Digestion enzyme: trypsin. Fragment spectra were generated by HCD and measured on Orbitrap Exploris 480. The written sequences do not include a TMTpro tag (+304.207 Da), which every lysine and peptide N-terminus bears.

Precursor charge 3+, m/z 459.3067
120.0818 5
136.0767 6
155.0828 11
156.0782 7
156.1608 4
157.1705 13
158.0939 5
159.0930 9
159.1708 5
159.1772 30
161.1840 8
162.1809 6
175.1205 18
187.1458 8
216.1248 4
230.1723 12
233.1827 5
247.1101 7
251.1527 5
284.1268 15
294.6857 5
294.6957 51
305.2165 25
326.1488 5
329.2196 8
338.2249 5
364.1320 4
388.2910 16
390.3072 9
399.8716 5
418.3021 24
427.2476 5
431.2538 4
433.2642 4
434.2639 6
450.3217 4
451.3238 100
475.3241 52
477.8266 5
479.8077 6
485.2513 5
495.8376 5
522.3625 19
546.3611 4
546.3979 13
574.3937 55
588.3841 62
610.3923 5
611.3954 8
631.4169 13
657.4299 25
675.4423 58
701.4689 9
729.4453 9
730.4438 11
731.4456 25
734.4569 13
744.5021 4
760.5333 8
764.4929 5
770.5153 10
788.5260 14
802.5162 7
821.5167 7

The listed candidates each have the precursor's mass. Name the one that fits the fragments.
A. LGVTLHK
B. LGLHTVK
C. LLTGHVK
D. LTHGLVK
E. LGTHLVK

Best fit: A

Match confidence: 99%
Assignments: 251.1527 is internal LH | 294.6957 is y2²⁺ | 305.2165 is tag ion | 390.3072 is a1 | 418.3021 is b1 | 451.3238 is y1 | 475.3241 is b2 | 479.8077 is y6²⁺ | 546.3979 is a3 | 574.3937 is b3 | 588.3841 is y2 | 657.4299 is b4-H2O | 675.4423 is b4 | 701.4689 is y3 | 760.5333 is a5 | 770.5153 is b5-H2O | 788.5260 is b5 | 802.5162 is y4